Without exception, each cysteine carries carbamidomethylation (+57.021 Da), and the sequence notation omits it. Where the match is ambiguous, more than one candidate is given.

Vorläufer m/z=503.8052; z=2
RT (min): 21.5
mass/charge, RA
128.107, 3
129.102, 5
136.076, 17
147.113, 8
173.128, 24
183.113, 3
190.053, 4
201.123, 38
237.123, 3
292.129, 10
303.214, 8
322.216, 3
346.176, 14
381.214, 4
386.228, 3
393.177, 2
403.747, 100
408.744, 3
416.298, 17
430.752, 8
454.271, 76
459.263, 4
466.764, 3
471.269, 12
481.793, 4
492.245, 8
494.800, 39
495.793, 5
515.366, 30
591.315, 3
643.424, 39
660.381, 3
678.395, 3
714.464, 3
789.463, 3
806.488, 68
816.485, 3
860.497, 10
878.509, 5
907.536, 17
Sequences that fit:
1. VTYQVLRK (prob. 99%)
Calculated monoisotopic mass: 1005.5971 Da | Precursor error: -1.3 ppm | Share of listed intensity explained: 90% | Bonds covered: 7 of 7 | Observed mass: 1005.596 Da
Marked peaks:
129.102	y1-H2O+
136.076	immonium Y
147.113	y1+
173.128	a2+
183.113	b2-H2O+
201.123	b2+
292.129	int(YQ)
303.214	y2+
322.216	y5++
346.176	b3-H2O+
393.177	int(TYQ)
403.747	y6++
416.298	y3+
430.752	b7++
454.271	y7++
492.245	b4+
494.800	parent-H2O++
515.366	y4+
591.315	b5+
643.424	y5+
789.463	y6-NH3+
806.488	y6+
860.497	b7+
907.536	y7+

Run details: Sample details: run type: standard. Fragmentation method: HCD. Origin: chemical peptide synthesis.